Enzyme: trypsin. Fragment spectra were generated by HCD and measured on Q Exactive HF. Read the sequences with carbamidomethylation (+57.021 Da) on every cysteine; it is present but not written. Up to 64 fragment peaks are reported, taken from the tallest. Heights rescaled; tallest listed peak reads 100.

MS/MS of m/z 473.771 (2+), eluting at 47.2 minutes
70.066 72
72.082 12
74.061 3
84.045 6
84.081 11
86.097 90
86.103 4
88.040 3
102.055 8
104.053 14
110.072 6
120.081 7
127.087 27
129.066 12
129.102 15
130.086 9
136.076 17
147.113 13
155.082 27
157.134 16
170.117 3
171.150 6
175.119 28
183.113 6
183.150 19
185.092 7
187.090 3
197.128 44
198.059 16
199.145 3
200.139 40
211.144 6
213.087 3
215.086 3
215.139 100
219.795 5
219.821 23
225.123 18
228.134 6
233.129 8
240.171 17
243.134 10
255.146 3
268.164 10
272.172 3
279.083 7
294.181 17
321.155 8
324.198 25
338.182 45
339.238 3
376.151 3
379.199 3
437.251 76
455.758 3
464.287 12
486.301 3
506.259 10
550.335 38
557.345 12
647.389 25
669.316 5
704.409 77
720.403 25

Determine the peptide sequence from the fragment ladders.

Neutral mass 945.527 Da (precursor m/z 473.771, 2+).

For the y series, read from the C-terminus and start from water plus a proton (19.018):
y1 175.119: +156.101 = R
y2 338.182: +163.063 = Y
y3 437.251: +99.069 = V
y4 550.335: +113.084 = L/I
y5 647.389: +97.054 = P
y6 704.409: +57.020 = G
Between the last y ion and the whole peptide (MH+): 242.13 = possibly E + L/I, or K + N

Putting the steps together: <gap 242.13>GPLVYR. This is not a full sequence. L is written for L/I.

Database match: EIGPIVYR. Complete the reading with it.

242.13 = EI (calculated 242.127)
The peptide's calculated mass is 945.528 Da.

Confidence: very high, 99%
Fragment assignments: 175.12 -> y1 | 338.18 -> y2 | 437.25 -> y3 | 550.34 -> y4 | 647.39 -> y5 | 324.20 -> y5++ | 704.41 -> y6 | 243.13 -> b2 | 321.16 -> y2-NH3 | 225.12 -> b2-H2O | 379.20 -> b4-H2O | 102.06 -> a1 | 215.14 -> a2 | 127.09 -> GP-CO internal | 155.08 -> GP internal | 183.15 -> PI-CO internal | 211.14 -> PI internal | 268.16 -> IGP internal | 70.07 -> P immonium | 72.08 -> V immonium | 84.05 -> E-H2O immonium | 86.10 -> L/I immonium | 136.08 -> Y immonium